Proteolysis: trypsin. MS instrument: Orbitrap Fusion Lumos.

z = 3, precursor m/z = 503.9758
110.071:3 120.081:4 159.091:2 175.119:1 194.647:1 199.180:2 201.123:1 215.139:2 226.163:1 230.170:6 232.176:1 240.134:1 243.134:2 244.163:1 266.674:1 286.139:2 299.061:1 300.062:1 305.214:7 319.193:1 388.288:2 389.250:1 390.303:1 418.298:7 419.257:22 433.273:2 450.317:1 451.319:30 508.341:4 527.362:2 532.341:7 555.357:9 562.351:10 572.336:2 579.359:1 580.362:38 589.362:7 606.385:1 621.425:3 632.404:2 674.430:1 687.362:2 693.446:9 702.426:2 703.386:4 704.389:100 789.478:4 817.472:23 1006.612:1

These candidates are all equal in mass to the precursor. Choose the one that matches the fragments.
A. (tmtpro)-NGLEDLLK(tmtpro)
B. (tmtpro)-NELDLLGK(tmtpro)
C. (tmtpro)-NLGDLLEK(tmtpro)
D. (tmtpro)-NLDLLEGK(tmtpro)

Candidate C. Matched b and y ion counts: 4 for A, 5 for B, 9 for C and 6 for D.

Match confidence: very strong, 99%
Matched peaks: 215.139 internal LE-CO, 226.163 y1++, 243.134 internal LE, 286.139 internal LGD, 305.214 cleaved tag, 419.257 b1, 451.319 y1, 532.341 b2, 562.351 y2-H2O, 572.336 b3-NH3, 580.362 y2, 589.362 b3, 687.362 b4-NH3, 693.446 y3, 704.389 b4, 789.478 a5, 817.472 b5